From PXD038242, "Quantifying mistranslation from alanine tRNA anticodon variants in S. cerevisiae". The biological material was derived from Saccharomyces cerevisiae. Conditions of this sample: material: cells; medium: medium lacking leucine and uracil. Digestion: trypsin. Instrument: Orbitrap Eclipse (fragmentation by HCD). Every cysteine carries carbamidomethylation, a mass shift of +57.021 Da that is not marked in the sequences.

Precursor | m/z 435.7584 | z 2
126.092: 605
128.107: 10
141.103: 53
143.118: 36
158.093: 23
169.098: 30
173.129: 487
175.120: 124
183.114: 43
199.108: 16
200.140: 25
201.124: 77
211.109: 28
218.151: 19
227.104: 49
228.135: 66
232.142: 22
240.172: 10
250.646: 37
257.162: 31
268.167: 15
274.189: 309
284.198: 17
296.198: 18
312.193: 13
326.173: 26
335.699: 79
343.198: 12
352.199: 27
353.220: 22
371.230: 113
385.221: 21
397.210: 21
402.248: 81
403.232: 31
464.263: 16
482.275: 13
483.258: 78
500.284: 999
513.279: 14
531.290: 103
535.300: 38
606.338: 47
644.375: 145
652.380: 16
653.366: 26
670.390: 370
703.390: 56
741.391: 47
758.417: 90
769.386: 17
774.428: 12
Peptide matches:
  SLK(ac)PEVR (confidence 99%)
Mods: acetylation on K3; Chemical formula: C38H67N11O12; Calculated monoisotopic mass: 869.4971 Da; Measured neutral mass: 869.502 Da; Stretches of unproven order: S1-L2
Peaks accounted for: [(126.092, "K(ac)-NH3 immonium"), (143.118, "K(ac) immonium"), (158.093, "y1-NH3"), (173.129, "a2"), (175.120, "y1"), (183.114, "b2-H2O"), (199.108, "int PE-CO"), (201.124, "b2"), (227.104, "int PE"), (240.172, "int K(ac)P-CO"), (250.646, "y4++"), (257.162, "y2-NH3"), (268.167, "int K(ac)P"), (274.189, "y2"), (284.198, "int LK(ac)"), (326.173, "int PEV"), (335.699, "y5++"), (353.220, "b3-H2O"), (371.230, "b3"), (385.221, "y3-H2O"), (397.210, "int K(ac)PE"), (403.232, "y3"), (482.275, "y4-H2O"), (483.258, "y4-NH3"), (500.284, "y4"), (652.380, "y5-H2O"), (653.366, "y5-NH3"), (670.390, "y5")]